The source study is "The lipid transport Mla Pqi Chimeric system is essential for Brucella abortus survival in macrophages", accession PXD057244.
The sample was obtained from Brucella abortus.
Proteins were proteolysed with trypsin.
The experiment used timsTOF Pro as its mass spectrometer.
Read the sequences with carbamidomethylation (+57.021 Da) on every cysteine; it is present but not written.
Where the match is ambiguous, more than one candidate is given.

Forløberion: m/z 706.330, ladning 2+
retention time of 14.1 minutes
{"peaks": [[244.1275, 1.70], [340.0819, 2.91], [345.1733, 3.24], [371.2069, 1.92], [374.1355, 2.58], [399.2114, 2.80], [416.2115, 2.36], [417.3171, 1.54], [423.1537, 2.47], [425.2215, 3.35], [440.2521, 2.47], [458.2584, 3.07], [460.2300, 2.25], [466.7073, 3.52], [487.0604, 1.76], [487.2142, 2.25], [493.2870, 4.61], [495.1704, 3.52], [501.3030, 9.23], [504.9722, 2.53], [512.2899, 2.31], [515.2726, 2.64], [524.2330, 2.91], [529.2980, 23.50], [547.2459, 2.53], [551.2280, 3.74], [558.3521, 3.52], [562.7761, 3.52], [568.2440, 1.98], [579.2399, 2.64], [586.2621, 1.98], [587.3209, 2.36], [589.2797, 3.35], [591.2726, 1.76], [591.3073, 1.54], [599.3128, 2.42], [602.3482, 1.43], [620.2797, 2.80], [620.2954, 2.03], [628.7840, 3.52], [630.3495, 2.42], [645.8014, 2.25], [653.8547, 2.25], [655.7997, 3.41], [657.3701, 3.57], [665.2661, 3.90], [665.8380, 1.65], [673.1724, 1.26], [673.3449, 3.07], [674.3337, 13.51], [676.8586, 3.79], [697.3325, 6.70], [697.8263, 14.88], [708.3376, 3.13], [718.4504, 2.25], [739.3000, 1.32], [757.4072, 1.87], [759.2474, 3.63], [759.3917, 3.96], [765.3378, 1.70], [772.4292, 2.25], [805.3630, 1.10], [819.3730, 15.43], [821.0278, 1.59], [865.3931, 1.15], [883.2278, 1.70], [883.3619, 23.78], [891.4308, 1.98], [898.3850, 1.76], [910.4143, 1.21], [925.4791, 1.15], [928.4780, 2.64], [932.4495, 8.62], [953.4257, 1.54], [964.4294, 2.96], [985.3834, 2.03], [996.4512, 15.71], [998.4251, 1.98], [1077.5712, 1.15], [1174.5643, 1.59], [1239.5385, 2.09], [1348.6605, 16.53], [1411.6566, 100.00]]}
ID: ATDKITEEM(ox)MAR
Confidence: tentative, 60%
Not ruled out: ATDKITEEMM(ox)AR - tentative, 40%
Protein's organism: Brucella abortus
Annotated peaks (top candidate):
y4+	524.23
y7+ +TEE	883.36
y8+ +I	996.45
y9++ +K	562.78
y10++ +D	620.30
b4+	416.21
b5+ +I	529.30
b6+ +T	630.35
b7+ +E	759.39
y5-CH4SO+	589.28
y7-CH4SO+	819.37
y8-CH4SO+	932.45
a5+	501.30
a6+	602.35
parent-CH4SO++	674.33
parent-H2O++	697.33
parent-NH3++	697.83
parent+	1411.66
internal-TDKI	458.26